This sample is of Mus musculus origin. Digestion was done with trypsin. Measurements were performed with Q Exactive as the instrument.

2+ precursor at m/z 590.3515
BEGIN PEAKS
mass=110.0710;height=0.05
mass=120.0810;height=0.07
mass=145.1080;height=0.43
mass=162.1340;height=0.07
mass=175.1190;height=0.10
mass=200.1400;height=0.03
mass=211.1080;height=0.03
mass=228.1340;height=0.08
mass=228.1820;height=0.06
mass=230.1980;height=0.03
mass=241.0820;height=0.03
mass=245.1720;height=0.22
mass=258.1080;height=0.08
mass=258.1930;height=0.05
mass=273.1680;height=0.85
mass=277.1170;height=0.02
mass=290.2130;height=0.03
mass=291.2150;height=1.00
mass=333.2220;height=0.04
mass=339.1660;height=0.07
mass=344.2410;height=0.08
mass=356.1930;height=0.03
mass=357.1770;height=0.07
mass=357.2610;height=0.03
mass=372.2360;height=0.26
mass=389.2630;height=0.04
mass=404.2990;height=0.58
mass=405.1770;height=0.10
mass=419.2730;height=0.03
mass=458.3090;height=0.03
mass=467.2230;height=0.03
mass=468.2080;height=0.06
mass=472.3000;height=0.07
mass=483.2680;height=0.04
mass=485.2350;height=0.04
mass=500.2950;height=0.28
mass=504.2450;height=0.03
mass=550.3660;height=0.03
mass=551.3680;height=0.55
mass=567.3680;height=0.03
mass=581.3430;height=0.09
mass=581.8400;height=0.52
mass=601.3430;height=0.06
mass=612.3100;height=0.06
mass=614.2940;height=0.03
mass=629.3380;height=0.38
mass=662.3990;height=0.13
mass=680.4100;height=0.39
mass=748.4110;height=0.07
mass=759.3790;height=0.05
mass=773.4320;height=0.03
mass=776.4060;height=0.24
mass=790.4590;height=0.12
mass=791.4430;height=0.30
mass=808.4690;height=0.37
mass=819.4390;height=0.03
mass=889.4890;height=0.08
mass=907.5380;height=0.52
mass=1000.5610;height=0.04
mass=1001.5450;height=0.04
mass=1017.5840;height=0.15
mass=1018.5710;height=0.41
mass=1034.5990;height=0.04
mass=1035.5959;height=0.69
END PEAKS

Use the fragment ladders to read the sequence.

Precursor (2+) at m/z 590.3515: neutral mass 1178.688 Da.

We read the y series from the C-terminus, starting from water plus a proton (19.018):
y1 291.2150: +272.1972 = K(+144.10)
y2 404.2990: +113.0840 = L/I
y3 551.3680: +147.0690 = F
y4 680.4100: +129.0420 = E
y5 808.4690: +128.0590 = Q
y6 907.5380: +99.0690 = V
Step from the final y ion to the whole peptide (MH+): 272.16 = Q with the terminal +144.10

From the N-terminus, the b series, with one proton (1.007) as its origin:
b1 273.1680: +272.1607 = Q with the terminal +144.10
b2 372.2360: +99.0680 = V
b3 500.2950: +128.0590 = Q
b4 629.3380: +129.0430 = E
b5 776.4060: +147.0680 = F
b6 889.4890: +113.0830 = L/I
Interval from the last b ion to the full peptide (MH+ less H2O): 272.20 = K(+144.10)

The match is the peptide (itraq4)-QVQEFLK(itraq4). Its calculated mass is 1178.690 Da. The masses do not tell L from I, so that choice is not read from the ladders.

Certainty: 0.99
Peak identities: 291.2150 y1, 273.1680 b1, 404.2990 y2, 551.3680 y3, 907.5380 y6, 581.8400 parent-NH3++, 145.1080 tag ion, 680.4100 y4, 629.3380 b4, 808.4690 y5, 791.4430 y5-NH3, 500.2950 b3, 372.2360 b2, 776.4060 b5, 245.1720 a1, 662.3990 y4-H2O, 790.4590 y5-H2O, 405.1770 QEF internal, 581.3430 parent-H2O++, 258.1080 QE internal, 228.1340 VQ internal, 344.2410 a2, 889.4890 b6, 357.1770 VQE internal, 339.1660 VQE-H2O internal, 472.3000 a3, 748.4110 a5, 120.0810 imm. F, 612.3100 b4-NH3, 601.3430 a4, 759.3790 b5-NH3, 483.2680 b3-NH3, 504.2450 VQEF internal, 200.1400 VQ-CO internal, 277.1170 EF internal